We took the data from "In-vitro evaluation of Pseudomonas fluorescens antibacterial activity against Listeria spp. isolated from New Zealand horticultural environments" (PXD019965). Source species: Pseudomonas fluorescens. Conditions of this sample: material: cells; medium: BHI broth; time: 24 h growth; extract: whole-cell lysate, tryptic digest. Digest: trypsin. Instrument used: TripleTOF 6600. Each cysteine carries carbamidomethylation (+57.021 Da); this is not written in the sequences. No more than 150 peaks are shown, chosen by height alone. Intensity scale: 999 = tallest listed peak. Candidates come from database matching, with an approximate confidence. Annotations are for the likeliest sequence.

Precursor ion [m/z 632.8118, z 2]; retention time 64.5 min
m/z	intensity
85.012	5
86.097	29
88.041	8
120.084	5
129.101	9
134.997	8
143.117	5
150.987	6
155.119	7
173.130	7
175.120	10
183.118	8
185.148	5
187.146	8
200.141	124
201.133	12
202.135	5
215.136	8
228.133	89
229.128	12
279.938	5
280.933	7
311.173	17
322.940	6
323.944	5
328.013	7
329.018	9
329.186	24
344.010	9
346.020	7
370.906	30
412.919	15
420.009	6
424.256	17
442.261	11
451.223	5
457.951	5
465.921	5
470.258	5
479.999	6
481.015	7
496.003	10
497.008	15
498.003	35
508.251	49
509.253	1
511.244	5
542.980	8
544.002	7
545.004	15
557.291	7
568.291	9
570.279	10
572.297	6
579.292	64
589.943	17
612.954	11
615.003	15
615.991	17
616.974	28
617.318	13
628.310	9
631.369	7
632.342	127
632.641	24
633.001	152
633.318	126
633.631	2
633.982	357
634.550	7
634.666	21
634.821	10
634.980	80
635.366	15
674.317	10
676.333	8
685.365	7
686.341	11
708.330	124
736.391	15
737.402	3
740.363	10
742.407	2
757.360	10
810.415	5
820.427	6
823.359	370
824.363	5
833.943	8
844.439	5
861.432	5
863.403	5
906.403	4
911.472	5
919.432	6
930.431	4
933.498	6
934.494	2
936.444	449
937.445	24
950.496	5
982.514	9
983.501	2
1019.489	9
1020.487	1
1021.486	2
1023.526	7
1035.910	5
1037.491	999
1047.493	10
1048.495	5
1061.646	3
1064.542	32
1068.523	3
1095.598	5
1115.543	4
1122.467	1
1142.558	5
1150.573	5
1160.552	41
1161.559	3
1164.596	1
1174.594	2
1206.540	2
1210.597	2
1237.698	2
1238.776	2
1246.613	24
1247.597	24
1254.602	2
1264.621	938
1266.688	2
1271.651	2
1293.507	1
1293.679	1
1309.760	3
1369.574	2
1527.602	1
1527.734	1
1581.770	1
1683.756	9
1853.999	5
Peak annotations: 1037.491 y_9; 1264.621 precursor; 936.444 y_8; 823.359 y_7; 708.330 y_6; 200.141 a_2; 228.133 b_2; 579.292 y_5; 508.251 y_4; 86.097 L/I immonium; 937.445 y_8 isotope; 329.186 b_3; 311.173 b_3-H2O; 424.256 b_4-H2O; 686.341 b_6; 442.261 b_4; 757.360 b_7; 175.120 y_1; 1019.489 y_9-H2O; 557.291 b_5; 919.432 y_8-NH3; 824.363 y_7 isotope; 120.084 F immonium; 451.223 y_3; 1150.573 y_10; 509.253 y_4 isotope; 1020.487 y_9-H2O isotope
Match: NLTIDEAGFER (toss-up, 50%) or NLTLDEAGFER (toss-up, 50%)
Observed mass: 1263.609 Da